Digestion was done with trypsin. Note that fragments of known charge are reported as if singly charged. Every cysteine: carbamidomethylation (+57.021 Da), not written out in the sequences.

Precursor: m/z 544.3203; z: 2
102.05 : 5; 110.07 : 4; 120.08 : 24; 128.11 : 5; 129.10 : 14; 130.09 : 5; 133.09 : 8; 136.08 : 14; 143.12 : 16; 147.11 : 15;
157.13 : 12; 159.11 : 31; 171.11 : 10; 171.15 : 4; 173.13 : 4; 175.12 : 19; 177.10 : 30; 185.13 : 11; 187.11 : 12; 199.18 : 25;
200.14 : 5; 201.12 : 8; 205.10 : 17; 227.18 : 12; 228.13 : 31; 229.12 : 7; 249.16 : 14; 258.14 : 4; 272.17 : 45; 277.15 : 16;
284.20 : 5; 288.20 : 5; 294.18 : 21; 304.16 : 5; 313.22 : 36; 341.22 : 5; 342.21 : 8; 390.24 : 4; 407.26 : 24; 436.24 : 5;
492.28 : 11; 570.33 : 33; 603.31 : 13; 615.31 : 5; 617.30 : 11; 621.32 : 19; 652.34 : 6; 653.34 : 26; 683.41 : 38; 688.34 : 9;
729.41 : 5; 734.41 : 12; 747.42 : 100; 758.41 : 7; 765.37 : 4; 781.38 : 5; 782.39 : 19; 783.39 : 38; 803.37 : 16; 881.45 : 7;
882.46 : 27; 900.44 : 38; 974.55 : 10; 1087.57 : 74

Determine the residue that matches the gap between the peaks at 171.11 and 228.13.
Subtraction gives 57.02, which matches the residue mass of glycine (G) (57.02).

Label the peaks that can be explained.
y7 747.42; a4 313.22; b3 228.13; a2 143.12; y1 147.11; y1-H2O 129.10; b2 171.11; y10 974.55; y4 436.24; a3 200.14; y1-NH3 130.09; y7-H2O 729.41; b4 341.22

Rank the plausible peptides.
LGGIPTITSTK
ID confidence: very high, 99%

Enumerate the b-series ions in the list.
b2, b3 and b4.

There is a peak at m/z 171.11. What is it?
Peak m/z 171.11 -> b2: the first 2 residues (LG), charge 1+.

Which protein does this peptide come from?
Probable ubiquitin-like-specific protease 2B isoform X1 (LOC104227180, A0A1U7WCF8, Nicotiana sylvestris), residues 82 to 92 (not unique: other genes encoding it, 2).